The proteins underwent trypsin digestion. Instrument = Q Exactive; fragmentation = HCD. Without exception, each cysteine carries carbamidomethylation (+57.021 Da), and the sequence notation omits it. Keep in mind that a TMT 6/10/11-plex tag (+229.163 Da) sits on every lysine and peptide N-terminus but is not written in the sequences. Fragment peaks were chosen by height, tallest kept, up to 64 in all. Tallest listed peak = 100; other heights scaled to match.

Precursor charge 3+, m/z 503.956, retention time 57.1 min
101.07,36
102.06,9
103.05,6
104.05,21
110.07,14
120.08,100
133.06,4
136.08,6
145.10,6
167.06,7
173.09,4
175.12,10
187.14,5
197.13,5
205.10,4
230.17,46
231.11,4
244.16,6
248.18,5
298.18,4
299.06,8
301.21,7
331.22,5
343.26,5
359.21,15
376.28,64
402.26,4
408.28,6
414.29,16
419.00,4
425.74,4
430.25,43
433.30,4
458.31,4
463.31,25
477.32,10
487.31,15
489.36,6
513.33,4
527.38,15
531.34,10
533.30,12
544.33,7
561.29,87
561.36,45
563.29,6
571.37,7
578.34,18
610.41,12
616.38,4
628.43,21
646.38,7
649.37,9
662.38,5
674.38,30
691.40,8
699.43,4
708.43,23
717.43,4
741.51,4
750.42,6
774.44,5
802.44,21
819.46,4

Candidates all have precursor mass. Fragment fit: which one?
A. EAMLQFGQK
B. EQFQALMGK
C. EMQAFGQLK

Answer A: EAMLQFGQK.

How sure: 0.99
Peaks accounted for: 101.07 [imm(Q)] | 102.06 [imm(E)] | 104.05 [imm(M)] | 120.08 [imm(F)] | 205.10 [internal FG] | 230.17 [intact tag] | 244.16 [y2-NH3²⁺] | 331.22 [a1] | 359.21 [b1] | 376.28 [y1] | 402.26 [a2] | 430.25 [b2] | 487.31 [y2-NH3] | 533.30 [a3] | 544.33 [y3-NH3] | 561.29 [b3] | 561.36 [y3] | 646.38 [a4] | 674.38 [b4] | 691.40 [y4-NH3] | 708.43 [y4] | 774.44 [a5] | 802.44 [b5] | 819.46 [y5-NH3]